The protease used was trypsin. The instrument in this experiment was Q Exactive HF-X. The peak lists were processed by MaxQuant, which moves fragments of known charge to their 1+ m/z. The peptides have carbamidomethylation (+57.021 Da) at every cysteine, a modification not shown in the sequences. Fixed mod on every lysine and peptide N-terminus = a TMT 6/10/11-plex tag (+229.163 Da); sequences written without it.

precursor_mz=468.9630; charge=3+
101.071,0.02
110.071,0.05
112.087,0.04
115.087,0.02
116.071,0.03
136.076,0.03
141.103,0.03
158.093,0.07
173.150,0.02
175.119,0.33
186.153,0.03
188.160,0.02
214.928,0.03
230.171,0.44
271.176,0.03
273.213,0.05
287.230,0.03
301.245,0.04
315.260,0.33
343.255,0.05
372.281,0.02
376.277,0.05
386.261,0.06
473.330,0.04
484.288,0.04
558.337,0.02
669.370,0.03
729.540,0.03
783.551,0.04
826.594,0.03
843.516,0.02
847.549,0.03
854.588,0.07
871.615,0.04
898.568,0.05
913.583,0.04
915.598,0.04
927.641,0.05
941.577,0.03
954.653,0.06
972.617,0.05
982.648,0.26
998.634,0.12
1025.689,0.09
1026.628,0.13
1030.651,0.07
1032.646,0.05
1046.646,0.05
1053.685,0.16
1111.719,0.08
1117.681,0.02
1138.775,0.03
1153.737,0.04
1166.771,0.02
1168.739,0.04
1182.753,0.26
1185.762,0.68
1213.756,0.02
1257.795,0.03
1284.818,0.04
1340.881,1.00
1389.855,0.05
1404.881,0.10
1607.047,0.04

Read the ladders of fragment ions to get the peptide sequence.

A precursor at m/z 468.9630 with charge 3+ means a neutral mass of 1403.867 Da.

From a start of water plus a proton (19.018), the y ions read from the C-terminal end:
y1 175.119: +156.101 = R
y 558.337: +383.218 = residues not identified by this step
y 915.598: +357.261 = K(+229.16)
End of the y ladder to MH+: 489.28 = a gap (could be L/I + M(+15.99), or P + Y, after taking off the terminal +229.16, in either order)

b series, read from the N-terminus, starting from a proton (1.007):
b1 343.255: +342.248 = L/I with the terminal +229.16
b3 847.549: +504.294 = a gap (could be K(+229.16) + M(+15.99), in either order)
b5 1046.646: +199.097 = a gap (could be A + Q, in either order)
b6 1117.681: +71.035 = A
Whole peptide (MH+, less water) minus the last b ion: 269.18 = a gap (could be L/I + R, in either order)

The complement of y 915.598 lies 147.03 from b 343.255: M(+15.99)
The complement of y 175.119 lies 113.08 from b 1117.681: L/I

The steps fix LM[Oxidation]K[199.097 Da]ALR, where a mass stands for residues that they leave open. Each L may be isoleucine.

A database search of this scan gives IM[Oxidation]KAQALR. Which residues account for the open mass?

The gap of 199.097 is AQ, calculated 199.096.
The peptide's calculated mass is 1403.869 Da.

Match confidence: 0.99
Labelled peaks:
175.119,y1
558.337,y5
915.598,y6
343.255,b1
847.549,b3
1046.646,b5
1117.681,b6
158.093,y1-NH3
271.176,y2-NH3
898.568,y6-NH3
998.634,y7-CH4SO
783.551,b3-CH4SO
854.588,b4-CH4SO
982.648,b5-CH4SO
1053.685,b6-CH4SO
1166.771,b7-CH4SO
315.260,a1
1404.881,p
101.071,immonium Q
112.087,immonium R-NH3
230.171,intact tag